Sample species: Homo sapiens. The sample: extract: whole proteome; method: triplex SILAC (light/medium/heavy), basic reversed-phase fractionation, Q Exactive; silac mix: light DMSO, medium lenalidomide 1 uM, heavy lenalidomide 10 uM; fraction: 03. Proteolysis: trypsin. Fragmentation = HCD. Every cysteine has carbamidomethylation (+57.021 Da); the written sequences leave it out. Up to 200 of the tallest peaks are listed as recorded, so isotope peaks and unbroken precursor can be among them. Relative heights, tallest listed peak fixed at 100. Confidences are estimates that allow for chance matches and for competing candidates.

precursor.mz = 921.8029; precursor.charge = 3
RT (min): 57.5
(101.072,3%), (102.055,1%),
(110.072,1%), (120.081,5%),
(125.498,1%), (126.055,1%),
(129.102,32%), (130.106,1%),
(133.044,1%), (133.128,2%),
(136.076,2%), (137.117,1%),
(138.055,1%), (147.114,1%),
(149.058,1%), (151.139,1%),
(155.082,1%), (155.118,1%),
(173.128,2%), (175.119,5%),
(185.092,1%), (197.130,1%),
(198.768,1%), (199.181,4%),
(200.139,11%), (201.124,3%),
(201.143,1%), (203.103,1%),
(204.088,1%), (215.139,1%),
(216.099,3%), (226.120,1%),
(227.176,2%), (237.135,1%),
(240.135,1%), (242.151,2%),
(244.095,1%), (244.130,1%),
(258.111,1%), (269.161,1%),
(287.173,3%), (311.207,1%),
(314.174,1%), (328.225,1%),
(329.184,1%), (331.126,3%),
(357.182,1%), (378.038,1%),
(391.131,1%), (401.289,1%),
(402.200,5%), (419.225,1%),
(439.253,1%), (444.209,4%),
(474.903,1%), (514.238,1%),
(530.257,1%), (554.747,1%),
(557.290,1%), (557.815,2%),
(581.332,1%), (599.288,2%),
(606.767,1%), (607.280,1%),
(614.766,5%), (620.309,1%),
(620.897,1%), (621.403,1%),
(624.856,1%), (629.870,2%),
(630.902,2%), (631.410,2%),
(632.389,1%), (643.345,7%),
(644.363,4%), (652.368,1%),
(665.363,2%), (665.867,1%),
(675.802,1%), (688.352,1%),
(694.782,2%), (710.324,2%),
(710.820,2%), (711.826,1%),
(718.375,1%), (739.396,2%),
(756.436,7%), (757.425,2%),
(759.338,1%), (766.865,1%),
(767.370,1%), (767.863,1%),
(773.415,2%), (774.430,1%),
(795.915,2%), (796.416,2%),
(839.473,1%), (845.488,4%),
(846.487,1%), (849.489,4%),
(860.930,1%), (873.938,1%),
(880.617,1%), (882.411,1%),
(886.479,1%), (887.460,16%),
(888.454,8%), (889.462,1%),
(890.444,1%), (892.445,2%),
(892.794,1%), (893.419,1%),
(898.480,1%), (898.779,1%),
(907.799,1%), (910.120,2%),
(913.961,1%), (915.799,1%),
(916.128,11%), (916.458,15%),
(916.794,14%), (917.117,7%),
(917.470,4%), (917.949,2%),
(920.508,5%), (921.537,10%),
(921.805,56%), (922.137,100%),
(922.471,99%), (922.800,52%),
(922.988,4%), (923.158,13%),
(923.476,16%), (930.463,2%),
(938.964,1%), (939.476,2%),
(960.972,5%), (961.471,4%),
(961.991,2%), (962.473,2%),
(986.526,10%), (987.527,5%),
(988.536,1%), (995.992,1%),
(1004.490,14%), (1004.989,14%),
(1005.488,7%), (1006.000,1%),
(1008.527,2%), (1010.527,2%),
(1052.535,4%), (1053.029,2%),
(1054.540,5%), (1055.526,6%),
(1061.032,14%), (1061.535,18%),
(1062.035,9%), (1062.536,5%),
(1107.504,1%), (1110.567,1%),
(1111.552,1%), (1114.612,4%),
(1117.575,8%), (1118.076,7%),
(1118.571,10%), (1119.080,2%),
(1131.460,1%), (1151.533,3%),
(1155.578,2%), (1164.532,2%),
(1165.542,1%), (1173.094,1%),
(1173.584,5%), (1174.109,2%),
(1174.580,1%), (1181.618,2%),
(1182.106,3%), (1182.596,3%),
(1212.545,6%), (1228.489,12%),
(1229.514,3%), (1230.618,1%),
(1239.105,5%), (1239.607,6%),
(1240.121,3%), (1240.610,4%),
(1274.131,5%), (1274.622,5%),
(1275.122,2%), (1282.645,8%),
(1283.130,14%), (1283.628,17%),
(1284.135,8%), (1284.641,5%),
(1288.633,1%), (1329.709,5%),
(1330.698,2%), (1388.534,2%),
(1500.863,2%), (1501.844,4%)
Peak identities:
prec^3 iso1	922.14
prec^3 iso2	922.47
prec^3	921.81
prec^3 iso3	922.80
y18^2 iso1	1061.54
y7	887.46
prec-NH3^3 iso1	916.46
y17^2 iso1	1004.99
prec-NH3^3 iso2	916.79
y18^2	1061.03
y17^2	1004.49
b2	200.14
prec-NH3^3	916.13
y8	986.53
y19^2 iso2	1118.57
y18^2 iso2	1062.04
y22^2	1282.65
y19^2	1117.58
y17^2 iso2	1005.49
b6	643.35
b7	756.44
y19^2 iso1	1118.08
y21^2 iso1	1239.61
y1	175.12
b11	1173.58
y16^2	960.97
y18^2 iso3	1062.54
y21^2	1239.11
b4	402.20
Imm-F	120.08
y8 iso1	987.53
y22-NH3^2 iso1	1274.62
y22-NH3^2	1274.13
y11	1329.71
y16^2 iso1	961.47
internal-LL-CO	199.18
y18-NH3^2	1052.54
internal-SDQL	444.21
y9	1114.61
y5	644.36
Imm-Q	101.07
internal-SDQ	331.13
internal-TN	216.10
internal-LS	201.12
b3	287.17
y6	773.42
internal-LS-CO	173.13
b7-NH3	739.40
b11-H2O	1155.58
y18-NH3^2 iso1	1053.03
internal-LL	227.18
y19^2 iso3	1119.08
y13^2 iso1	796.42
internal-QL	242.15
y9^2	557.82
y22-NH3^2 iso2	1275.12
y20^2	1181.62
b17-NH3^2	930.46
y13^2	795.92
y11^2	665.36
prec-H2O^3	915.80
b5	530.26
b17^2	938.96
b18^2	995.99
y11^2 iso1	665.87
b11 iso1	1174.58
y20-NH3^2	1173.09
y21-NH3^2	1230.62
b2 iso1	201.14
y8 iso2	988.54
Imm-E	102.06
y3	401.29
internal-DQ	244.10
b3-H2O	269.16
y5-NH3^2	314.17
Sequence: AKSDQLLSSNENFTNKVNENELLR (confidence 0.99)
PTMs: none | Calculated mass: 2762.3835 Da | Share of listed intensity explained: 66% | Source protein: Thyroid receptor-interacting protein 11 (TRIP11, Q15643) | Species: Homo sapiens | Order not shown by the fragments: A1-K2, S9-E11, N12-F13, T14-N15, N20-E21